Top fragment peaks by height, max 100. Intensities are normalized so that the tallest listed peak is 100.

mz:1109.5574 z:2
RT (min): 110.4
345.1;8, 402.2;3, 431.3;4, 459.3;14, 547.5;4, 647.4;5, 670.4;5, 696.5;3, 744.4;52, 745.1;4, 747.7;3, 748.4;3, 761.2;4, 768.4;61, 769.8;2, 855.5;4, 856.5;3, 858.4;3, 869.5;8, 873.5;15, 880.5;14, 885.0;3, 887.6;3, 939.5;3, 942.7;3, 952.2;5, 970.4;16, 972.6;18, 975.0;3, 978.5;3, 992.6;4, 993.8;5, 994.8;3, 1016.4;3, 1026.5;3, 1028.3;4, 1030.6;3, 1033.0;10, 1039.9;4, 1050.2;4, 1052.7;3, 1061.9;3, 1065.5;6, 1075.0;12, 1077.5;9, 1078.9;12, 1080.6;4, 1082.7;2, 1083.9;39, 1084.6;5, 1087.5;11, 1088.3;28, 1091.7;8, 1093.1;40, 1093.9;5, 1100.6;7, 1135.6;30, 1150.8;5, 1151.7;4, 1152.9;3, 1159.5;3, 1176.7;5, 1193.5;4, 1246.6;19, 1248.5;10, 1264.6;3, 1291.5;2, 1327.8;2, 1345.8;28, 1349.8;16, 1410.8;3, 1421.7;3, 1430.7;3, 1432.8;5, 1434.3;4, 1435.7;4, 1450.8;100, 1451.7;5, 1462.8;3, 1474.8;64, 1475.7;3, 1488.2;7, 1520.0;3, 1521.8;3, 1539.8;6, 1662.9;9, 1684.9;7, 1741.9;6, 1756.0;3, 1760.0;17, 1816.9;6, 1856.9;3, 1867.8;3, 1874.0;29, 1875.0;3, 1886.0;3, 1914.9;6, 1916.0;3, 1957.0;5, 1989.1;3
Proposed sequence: [TMT6plex]-DGGPPDTTIYVEPITEER (near certain, 99%)
Modifications: a TMT 6/10/11-plex tag on the N-terminus
Monoisotopic mass: 2217.1004 Da
Matched intensity: 62%
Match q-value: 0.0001
Protein: Chromodomain-helicase-DNA-binding protein 6 (CHD6, Q8TD26)
Residues: 1517-1534
Organism: Homo sapiens
Measured neutral mass: 2217.100 Da
Marked peaks: 647.4 -> y5, 744.4 -> y6, 873.5 -> y7, 972.6 -> y8, 1135.6 -> y9, 1248.5 -> y10, 1349.8 -> y11, 1450.8 -> y12, 1662.9 -> y14, 1760.0 -> y15, 880.5 -> y15++, 1816.9 -> y16, 1874.0 -> y17, 345.1 -> b1, 402.2 -> b2, 459.3 -> b3, 768.4 -> b6, 869.5 -> b7, 970.4 -> b8, 1246.6 -> b10, 1345.8 -> b11, 1474.8 -> b12, 1684.9 -> b14, 1914.9 -> b16, 855.5 -> y7-H2O, 1432.8 -> y12-H2O, 1741.9 -> y15-H2O, 1856.9 -> y17-NH3, 1065.5 -> b9-H2O, 1327.8 -> b11-H2O, 431.3 -> a3, 1100.6 -> parent-H2O++, 1451.7 -> y12 isotope, 1475.7 -> b12 isotope, 1875.0 -> y17 isotope, 1916.0 -> b16 isotope

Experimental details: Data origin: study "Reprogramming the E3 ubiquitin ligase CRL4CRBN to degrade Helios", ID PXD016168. Source organism: Homo sapiens. Proteolysis: trypsin. Instrument and fragmentation method: Orbitrap Fusion Lumos, CID. Fragments were measured at unit resolution, so match them within 0.5 m/z.